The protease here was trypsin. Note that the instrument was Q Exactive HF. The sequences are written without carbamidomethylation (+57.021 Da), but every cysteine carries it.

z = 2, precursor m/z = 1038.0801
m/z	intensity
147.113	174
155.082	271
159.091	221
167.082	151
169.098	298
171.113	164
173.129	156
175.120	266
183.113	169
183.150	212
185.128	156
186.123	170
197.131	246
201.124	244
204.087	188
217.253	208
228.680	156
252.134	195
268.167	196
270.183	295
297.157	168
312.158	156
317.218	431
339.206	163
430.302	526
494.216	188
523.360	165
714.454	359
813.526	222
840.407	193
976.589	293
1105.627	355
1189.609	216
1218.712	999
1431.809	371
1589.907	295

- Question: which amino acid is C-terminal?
  K, that is, lysine.

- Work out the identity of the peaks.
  {"147.113": "y(1)", "317.218": "y(3)", "430.302": "y(4)", "714.454": "y(7)", "813.526": "y(8)", "976.589": "y(9)", "1105.627": "y(10)", "1218.712": "y(11)", "1431.809": "y(13)", "1589.907": "y(15)", "270.183": "b(3)", "339.206": "b(4)-H2O", "840.407": "b(9)-NH3", "171.113": "int VA", "173.129": "int LS-CO", "183.113": "int LS-H2O", "201.124": "int LS"}

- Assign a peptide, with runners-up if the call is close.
  GVLSESANVLEYVANVLGIK
P(correct): 0.99

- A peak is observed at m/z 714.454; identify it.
  The identity of the m/z 714.454 peak is y(7): the last 7 residues (ANVLGIK), charge 1+.

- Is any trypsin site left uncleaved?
  None present.

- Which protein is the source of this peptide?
  Fatty acid synthase 1 (FAS1, A0A7H1RHJ7, Locusta migratoria), residues 1983 to 2002.